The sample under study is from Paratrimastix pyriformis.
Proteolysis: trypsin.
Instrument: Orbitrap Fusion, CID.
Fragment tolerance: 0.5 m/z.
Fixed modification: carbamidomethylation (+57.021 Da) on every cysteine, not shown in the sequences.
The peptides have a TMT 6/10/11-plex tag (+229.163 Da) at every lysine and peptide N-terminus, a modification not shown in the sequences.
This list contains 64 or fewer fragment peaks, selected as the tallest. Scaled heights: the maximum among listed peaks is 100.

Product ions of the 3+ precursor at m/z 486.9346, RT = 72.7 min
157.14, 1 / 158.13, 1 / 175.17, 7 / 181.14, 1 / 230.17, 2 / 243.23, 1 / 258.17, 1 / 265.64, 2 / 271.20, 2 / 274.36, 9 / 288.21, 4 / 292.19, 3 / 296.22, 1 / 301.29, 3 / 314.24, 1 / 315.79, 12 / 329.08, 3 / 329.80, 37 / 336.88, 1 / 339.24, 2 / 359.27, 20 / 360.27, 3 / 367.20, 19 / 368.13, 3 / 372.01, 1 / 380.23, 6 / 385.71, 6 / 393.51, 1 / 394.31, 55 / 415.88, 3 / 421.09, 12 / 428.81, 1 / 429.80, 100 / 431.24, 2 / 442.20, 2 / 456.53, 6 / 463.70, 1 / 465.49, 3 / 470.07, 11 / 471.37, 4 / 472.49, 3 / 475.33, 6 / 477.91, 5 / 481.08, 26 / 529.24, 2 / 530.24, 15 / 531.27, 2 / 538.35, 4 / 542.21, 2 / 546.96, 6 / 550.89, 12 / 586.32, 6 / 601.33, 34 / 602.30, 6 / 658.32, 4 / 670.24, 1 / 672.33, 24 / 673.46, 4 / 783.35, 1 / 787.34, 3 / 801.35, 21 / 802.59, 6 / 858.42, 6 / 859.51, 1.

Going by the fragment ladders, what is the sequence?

With m/z 486.9346 and charge 3+, the precursor has a neutral mass of 1457.782 Da.

y ladder, starting at 19.018 for water plus a proton, read from the C-terminus:
y1 175.17: +156.15 = R
y2 288.21: +113.04 = L/I
y3 359.27: +71.06 = A
y5 601.33: +242.06 = a mass that would fit E + L/I, or N + Q
y6 672.33: +71.00 = A
y7 801.35: +129.02 = E
How far from the last y ion to MH+? 657.44 = a mass that would fit A + K(+229.16), after taking off the terminal +229.16

Reading the b ions from the N-terminus, with a proton (1.007) as the start:
b1 367.20: +366.19 = H with the terminal +229.16
b2 530.24: +163.04 = Y
b3 658.32: +128.08 = Q
b4 787.34: +129.02 = E
b5 858.42: +71.08 = A

Combined: HYQEA{242.06}ALR. These steps give only the mass of each gap. L is written for L/I.

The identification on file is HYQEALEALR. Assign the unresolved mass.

The gap of 242.06 is LE, calculated 242.127.
Its calculated mass is 1457.783 Da, and the precursor gives 1457.782.

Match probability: 99%
Assignments:
175.17	y1
288.21	y2
292.19	y5-H2O++
301.29	y5++
329.80	b3++
359.27	y3
360.27	y3 isotope
367.20	b1
368.13	b1 isotope
394.31	b4++
421.09	b5-H2O++ or b5-NH3++
429.80	b5++
481.08	precursor-H2O+++
530.24	b2
531.27	b2 isotope
546.96	y9++
550.89	b7++
586.32	b8++
601.33	y5
602.30	y5 isotope
658.32	b3
672.33	y6
673.46	y6 isotope
787.34	b4
801.35	y7
858.42	b5
859.51	b5 isotope